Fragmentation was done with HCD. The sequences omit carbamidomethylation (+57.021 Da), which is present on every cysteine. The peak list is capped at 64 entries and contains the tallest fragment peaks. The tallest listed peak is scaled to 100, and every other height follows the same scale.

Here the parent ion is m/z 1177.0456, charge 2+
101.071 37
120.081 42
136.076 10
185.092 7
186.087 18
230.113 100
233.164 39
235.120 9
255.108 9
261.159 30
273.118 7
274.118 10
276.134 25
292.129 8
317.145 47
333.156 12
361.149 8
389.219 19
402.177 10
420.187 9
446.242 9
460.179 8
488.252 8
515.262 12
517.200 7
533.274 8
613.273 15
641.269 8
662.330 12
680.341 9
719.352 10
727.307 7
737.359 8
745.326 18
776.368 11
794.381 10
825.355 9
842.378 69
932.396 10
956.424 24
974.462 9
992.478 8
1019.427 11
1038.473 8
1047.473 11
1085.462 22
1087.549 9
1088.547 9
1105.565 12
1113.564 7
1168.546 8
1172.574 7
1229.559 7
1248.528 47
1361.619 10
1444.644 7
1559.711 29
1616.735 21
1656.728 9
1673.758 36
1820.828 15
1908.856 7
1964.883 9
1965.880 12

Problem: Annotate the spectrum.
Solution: imm. Q at 101.07, imm. F at 120.08, imm. Y at 136.08, SP internal at 185.09, QG internal at 186.09, y2 at 230.11, a2 at 233.16, PH internal at 235.12, QGS-H2O internal at 255.11, b2 at 261.16, QGS internal at 273.12, FQ internal at 276.13, YQ internal at 292.13, y3 at 317.15, FQG internal at 333.16, b3 at 389.22, FQGS internal at 420.19, b4 at 446.24, b5-H2O at 515.26, b5 at 533.27, PHYQS internal at 613.27, b6-H2O at 662.33, b6 at 680.34, b7-H2O at 719.35, y6-H2O at 727.31, b7 at 737.36, y6 at 745.33, b8-H2O at 776.37, b8 at 794.38, y7-NH3 at 825.36, y7 at 842.38, y8 at 956.42, b10-H2O at 974.46, b10 at 992.48, y9 at 1085.46, b11-H2O at 1087.55, b11-NH3 at 1088.55, b11 at 1105.57, parent-NH3^2 at 1168.55, y10 at 1248.53, y11 at 1361.62, y12-H2O at 1444.64, y13 at 1559.71, y14 at 1616.74, y15-NH3 at 1656.73, y15 at 1673.76, y16 at 1820.83, y18 at 1964.88, y18 isotope at 1965.88

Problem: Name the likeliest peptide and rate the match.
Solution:
1. IFQGSFGGPTLYENPHYQSPN | 0.99

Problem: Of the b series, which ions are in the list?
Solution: b2, b3, b4, b5, b6, b7, b8, b10 and b11.

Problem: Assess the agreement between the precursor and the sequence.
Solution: The calculated m/z equals 1177.0478; accordingly, the error equals -1.9 ppm.

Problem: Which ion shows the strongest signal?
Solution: m/z 230.113 is due to y2, that is, the last 2 residues (PN), charge 1+.

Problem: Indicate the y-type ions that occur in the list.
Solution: y2, y3, y6, y7, y8, y9, y10, y11, y13, y14, y15, y16 and y18.